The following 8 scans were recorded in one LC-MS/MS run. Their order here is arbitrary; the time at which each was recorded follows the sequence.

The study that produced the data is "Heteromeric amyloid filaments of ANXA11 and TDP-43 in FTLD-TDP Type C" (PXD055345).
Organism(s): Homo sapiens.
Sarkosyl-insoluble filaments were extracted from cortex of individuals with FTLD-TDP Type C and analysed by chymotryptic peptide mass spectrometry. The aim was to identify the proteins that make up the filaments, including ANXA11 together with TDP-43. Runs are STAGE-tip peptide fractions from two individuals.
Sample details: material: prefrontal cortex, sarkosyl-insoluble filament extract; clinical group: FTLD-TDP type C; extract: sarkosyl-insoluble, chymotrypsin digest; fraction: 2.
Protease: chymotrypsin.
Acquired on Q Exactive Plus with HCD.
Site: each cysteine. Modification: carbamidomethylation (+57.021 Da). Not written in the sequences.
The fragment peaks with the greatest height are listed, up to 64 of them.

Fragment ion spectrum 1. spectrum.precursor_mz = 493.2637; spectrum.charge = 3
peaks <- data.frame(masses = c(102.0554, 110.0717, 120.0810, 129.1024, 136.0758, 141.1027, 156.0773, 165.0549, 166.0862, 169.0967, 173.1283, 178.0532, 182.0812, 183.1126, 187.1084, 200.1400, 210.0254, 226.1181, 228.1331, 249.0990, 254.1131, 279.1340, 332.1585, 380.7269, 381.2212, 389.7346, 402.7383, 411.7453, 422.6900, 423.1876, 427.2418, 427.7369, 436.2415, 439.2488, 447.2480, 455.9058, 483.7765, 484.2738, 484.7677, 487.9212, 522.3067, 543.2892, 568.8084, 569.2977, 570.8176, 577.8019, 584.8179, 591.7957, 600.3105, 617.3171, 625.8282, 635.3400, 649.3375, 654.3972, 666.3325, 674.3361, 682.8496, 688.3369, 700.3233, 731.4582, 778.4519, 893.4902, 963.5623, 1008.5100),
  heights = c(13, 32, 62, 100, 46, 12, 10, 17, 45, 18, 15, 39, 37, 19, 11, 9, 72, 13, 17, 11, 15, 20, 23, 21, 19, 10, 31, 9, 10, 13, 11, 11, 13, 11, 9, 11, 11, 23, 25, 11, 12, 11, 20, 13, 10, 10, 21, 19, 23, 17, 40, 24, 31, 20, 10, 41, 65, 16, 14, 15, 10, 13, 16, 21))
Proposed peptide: LNNKDDQKRSIF
Match probability: 99%
Annotation: 166.0862 [y1+], 522.3067 [y4+], 778.4519 [y6+], 389.7346 [y6++], 893.4902 [y7+], 447.2480 [y7++], 1008.5100 [y8+], 568.8084 [y9++], 625.8282 [y10++], 682.8496 [y11++], 228.1331 [b2+], 700.3233 [b6+], 600.3105 [b10++], 380.7269 [y6-H2O++], 381.2212 [y6-NH3++], 617.3171 [y10-NH3++], 674.3361 [y11-NH3++], 591.7957 [b10-NH3++], 200.1400 [a2+], 120.0810 [immonium F]
RT: 27.0 min

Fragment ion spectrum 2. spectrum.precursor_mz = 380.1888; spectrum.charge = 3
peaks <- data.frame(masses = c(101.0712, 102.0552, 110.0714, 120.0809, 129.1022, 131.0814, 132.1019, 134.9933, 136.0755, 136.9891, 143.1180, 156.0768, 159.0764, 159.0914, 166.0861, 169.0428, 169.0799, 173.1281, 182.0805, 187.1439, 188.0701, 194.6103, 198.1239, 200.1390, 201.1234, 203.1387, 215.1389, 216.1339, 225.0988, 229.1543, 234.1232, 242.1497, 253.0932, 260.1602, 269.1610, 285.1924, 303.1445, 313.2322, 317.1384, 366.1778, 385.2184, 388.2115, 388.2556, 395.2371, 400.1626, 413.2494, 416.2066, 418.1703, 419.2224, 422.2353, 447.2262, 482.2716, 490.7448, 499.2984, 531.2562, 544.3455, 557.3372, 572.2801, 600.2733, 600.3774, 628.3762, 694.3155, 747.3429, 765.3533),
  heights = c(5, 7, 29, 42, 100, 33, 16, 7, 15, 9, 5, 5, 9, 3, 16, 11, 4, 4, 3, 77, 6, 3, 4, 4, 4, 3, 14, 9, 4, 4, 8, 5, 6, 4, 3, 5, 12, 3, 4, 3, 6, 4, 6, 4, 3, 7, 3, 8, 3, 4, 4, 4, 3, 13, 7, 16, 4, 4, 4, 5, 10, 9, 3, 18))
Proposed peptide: SASKAYLDHF
Match probability: 99%
Annotation: 166.0861 [y1+], 303.1445 [y2+], 418.1703 [y3+], 531.2562 [y4+], 694.3155 [y5+], 765.3533 [y6+], 447.2262 [y7++], 490.7448 [y8++], 159.0764 [b2+], 400.1626 [y3-H2O+], 747.3429 [y6-H2O+], 131.0814 [a2+], 366.1778 [internal-LDH], 110.0714 [immonium H], 120.0809 [immonium F], 136.0755 [immonium Y]
RT: 45.1 min

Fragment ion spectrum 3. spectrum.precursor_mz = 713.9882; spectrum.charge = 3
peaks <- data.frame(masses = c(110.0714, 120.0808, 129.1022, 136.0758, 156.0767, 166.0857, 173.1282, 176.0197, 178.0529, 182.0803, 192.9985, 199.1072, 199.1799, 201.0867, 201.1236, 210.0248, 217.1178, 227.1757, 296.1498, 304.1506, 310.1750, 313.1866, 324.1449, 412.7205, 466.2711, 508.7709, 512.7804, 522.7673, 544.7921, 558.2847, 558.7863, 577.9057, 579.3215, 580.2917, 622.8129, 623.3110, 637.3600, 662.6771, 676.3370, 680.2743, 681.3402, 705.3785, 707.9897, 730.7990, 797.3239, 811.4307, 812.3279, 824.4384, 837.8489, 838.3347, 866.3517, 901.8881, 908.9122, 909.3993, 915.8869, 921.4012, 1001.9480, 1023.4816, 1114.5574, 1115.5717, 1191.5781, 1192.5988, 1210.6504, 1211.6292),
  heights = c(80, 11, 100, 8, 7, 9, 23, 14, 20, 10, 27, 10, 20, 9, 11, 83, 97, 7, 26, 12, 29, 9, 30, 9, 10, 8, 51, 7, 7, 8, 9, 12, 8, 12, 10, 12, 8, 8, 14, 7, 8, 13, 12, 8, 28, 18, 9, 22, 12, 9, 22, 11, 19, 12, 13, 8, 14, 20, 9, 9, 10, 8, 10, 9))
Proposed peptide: HWGSTNEHGSEHTVDGVKY
Match probability: 99%
Annotation: 182.0803 [y1+], 310.1750 [y2+], 466.2711 [y4+], 1191.5781 [y11+], 908.9122 [y17++], 1001.9480 [y18++], 324.1449 [b2+], 812.3279 [b7+], 680.2743 [b12++], 730.7990 [b13++], 837.8489 [b15++], 866.3517 [b16++], 915.8869 [b17++], 296.1498 [a2+], 707.9897 [precursor-H2O+++], 110.0714 [immonium H], 136.0758 [immonium Y]
RT: 34.4 min

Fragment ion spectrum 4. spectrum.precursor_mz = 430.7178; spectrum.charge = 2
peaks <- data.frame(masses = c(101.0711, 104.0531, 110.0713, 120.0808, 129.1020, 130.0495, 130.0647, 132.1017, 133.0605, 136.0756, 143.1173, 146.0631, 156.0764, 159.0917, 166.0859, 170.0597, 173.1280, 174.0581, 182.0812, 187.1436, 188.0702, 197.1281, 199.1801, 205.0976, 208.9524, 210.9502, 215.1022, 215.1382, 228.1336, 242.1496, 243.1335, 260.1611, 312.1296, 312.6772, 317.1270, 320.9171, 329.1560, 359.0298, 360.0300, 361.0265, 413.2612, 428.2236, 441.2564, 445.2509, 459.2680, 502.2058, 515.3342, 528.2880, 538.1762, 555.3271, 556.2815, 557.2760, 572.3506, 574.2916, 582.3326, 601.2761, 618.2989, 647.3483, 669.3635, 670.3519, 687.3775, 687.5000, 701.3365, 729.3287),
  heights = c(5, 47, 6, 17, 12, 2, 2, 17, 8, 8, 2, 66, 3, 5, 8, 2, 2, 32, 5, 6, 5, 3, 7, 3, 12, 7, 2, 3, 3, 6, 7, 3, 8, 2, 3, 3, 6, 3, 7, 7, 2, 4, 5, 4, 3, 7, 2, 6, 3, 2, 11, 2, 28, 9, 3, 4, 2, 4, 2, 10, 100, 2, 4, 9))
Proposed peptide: (+42.01)-MDGRVQL
Match probability: 99%
Annotation: 132.1017 [y1+], 260.1611 [y2+], 515.3342 [y4+], 572.3506 [y5+], 687.3775 [y6+], 174.0581 [b1+], 502.2058 [b4+], 601.2761 [b5+], 729.3287 [b6+], 242.1496 [y2-H2O+], 243.1335 [y2-NH3+], 555.3271 [y5-NH3+], 669.3635 [y6-H2O+], 670.3519 [y6-NH3+], 146.0631 [a1+], 701.3365 [a6+], 228.1336 [internal-VQ], 329.1560 [internal-DGR], 428.2236 [internal-DGRV], 441.2564 [internal-GRVQ], 101.0711 [immonium Q], 104.0531 [immonium M]
RT: 74.6 min

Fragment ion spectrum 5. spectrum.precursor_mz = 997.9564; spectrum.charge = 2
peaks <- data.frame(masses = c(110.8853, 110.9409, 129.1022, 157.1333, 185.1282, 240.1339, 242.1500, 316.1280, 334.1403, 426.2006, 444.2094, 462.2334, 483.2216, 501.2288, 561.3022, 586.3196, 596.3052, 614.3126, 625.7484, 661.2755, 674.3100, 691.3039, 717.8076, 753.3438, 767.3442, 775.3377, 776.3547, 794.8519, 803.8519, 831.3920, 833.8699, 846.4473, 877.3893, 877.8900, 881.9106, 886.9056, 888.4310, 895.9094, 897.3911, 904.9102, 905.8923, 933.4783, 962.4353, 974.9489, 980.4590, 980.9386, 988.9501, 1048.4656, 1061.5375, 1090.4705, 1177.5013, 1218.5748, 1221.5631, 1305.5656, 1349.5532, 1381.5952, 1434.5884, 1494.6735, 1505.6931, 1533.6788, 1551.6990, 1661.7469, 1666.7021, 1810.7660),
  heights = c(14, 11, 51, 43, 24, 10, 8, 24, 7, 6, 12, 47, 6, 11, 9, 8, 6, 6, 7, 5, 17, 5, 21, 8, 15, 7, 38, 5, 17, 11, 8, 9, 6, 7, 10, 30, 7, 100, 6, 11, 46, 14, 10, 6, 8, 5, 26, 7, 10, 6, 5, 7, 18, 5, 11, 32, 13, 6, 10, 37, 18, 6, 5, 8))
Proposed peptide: AIGSDGLCCQSREVKEW
Match probability: 99%
Annotation: 334.1403 [y2+], 462.2334 [y3+], 561.3022 [y4+], 846.4473 [y6+], 933.4783 [y7+], 1061.5375 [y8+], 1221.5631 [y9+], 1381.5952 [y10+], 691.3039 [y10++], 1494.6735 [y11+], 1551.6990 [y12+], 776.3547 [y12++], 833.8699 [y13++], 877.3893 [y14++], 1810.7660 [y15+], 905.8923 [y15++], 962.4353 [y16++], 185.1282 [b2+], 242.1500 [b3+], 444.2094 [b5+], 501.2288 [b6+], 614.3126 [b7+], 1305.5656 [b12+], 717.8076 [b13++], 1533.6788 [b14+], 767.3442 [b14++], 831.3920 [b15++], 895.9094 [b16++], 316.1280 [y2-H2O+], 897.3911 [y15-NH3++], 426.2006 [b5-H2O+], 483.2216 [b6-H2O+], 596.3052 [b7-H2O+], 886.9056 [b16-H2O++], 157.1333 [a2+], 586.3196 [a7+], 988.9501 [precursor-H2O++], 877.8900 [y14++ iso1]
RT: 59.6 min

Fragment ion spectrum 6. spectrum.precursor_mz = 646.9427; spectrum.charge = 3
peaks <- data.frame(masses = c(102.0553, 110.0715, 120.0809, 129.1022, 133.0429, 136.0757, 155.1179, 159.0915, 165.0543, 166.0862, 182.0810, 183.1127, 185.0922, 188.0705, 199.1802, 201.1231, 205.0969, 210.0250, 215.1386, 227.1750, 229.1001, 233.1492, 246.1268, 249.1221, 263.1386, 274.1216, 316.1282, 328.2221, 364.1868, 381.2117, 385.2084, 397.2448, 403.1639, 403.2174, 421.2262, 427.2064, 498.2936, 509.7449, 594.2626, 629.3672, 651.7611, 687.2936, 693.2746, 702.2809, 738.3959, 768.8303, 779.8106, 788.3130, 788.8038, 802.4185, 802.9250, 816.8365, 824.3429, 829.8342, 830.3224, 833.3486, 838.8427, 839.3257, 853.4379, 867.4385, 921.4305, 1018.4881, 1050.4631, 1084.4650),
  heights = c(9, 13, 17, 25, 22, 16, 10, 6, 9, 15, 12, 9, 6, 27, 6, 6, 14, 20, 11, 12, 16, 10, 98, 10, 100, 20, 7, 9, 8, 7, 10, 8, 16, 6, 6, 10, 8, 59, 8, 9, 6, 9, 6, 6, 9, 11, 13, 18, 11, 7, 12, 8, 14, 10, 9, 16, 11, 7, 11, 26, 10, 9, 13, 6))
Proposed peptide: CLEYGEHGCRTPDTPF
Match probability: 99%
Annotation: 166.0862 [y1+], 263.1386 [y2+], 364.1868 [y3+], 1050.4631 [y9+], 594.2626 [y10++], 687.2936 [y12++], 768.8303 [y13++], 833.3486 [y14++], 274.1216 [b2+], 403.1639 [b3+], 788.3130 [b13++], 838.8427 [b14++], 824.3429 [y14-H2O++], 779.8106 [b13-NH3++], 829.8342 [b14-H2O++], 830.3224 [b14-NH3++], 133.0429 [a1+], 246.1268 [a2+], 102.0553 [immonium E], 110.0715 [immonium H], 120.0809 [immonium F], 136.0757 [immonium Y]
RT: 60.1 min

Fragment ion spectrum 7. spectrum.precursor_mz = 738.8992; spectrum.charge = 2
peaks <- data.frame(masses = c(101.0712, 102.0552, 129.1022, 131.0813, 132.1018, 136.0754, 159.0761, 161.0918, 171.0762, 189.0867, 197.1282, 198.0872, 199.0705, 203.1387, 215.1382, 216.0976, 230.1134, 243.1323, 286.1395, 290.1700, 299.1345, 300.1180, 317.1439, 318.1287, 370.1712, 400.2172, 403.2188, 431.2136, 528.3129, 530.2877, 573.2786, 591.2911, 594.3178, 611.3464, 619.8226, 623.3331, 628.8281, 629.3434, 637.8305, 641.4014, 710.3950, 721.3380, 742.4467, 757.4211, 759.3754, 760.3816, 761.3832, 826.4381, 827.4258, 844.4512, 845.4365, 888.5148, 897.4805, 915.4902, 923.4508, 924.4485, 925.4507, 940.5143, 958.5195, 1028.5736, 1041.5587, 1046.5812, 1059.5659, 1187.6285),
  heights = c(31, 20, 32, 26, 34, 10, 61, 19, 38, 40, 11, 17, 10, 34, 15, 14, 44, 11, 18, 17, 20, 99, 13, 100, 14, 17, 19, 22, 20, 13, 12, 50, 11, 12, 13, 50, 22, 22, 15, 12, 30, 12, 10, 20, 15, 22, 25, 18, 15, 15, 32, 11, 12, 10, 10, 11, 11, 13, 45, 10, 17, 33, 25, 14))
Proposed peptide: TSEIGTKQITQSAL
Match probability: 99%
Annotation: 132.1018 [y1+], 203.1387 [y2+], 290.1700 [y3+], 888.5148 [y8+], 1046.5812 [y10+], 189.0867 [b2+], 318.1287 [b3+], 431.2136 [b4+], 845.4365 [b8+], 958.5195 [b9+], 1059.5659 [b10+], 530.2877 [b10++], 1187.6285 [b11+], 594.3178 [b11++], 637.8305 [b12++], 400.2172 [y4-H2O+], 1028.5736 [y10-H2O+], 171.0762 [b2-H2O+], 300.1180 [b3-H2O+], 827.4258 [b8-H2O+], 940.5143 [b9-H2O+], 1041.5587 [b10-H2O+], 628.8281 [b12-H2O++], 161.0918 [a2+], 403.2188 [a4+], 131.0813 [internal-GT-CO], 159.0761 [internal-GT], 197.1282 [internal-IT-H2O], 198.0872 [internal-QS-H2O], 215.1382 [internal-IT], 216.0976 [internal-QS], 230.1134 [internal-TQ], 243.1323 [internal-EI], 299.1345 [internal-TQS-H2O], 317.1439 [internal-TQS], 101.0712 [immonium Q], 102.0552 [immonium E]
RT: 57.6 min

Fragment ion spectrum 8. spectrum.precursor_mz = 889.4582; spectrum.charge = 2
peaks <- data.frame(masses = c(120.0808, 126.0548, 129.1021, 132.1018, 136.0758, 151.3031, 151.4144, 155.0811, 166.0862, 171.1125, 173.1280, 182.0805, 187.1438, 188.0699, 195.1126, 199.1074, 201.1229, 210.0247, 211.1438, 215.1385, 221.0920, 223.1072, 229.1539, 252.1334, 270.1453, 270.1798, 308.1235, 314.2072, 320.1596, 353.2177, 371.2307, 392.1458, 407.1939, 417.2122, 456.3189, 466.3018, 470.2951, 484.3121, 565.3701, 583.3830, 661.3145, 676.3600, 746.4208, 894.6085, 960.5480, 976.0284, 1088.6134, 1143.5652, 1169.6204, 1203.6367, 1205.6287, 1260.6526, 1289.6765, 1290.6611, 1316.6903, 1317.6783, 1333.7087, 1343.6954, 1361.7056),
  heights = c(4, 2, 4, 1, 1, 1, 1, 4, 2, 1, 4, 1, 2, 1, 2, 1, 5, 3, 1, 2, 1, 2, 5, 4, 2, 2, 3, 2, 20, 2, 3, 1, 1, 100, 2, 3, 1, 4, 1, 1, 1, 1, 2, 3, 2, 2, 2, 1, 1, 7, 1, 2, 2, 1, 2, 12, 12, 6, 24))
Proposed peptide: TVLFERLTGADGTPPGF
Match probability: 99%
Annotation: 166.0862 [y1+], 223.1072 [y2+], 320.1596 [y3+], 417.2122 [y4+], 201.1229 [b2+], 314.2072 [b3+], 746.4208 [b6+], 960.5480 [b8+], 1088.6134 [b10+], 1203.6367 [b11+], 1260.6526 [b12+], 1361.7056 [b13+], 1343.6954 [b13-H2O+], 173.1280 [a2+], 1333.7087 [a13+], 155.0811 [internal-PG], 171.1125 [internal-TP-CO], 187.1438 [internal-LT-CO], 195.1126 [internal-PP], 199.1074 [internal-TP], 215.1385 [internal-LT], 252.1334 [internal-PPG], 120.0808 [immonium F]
RT: 96.1 min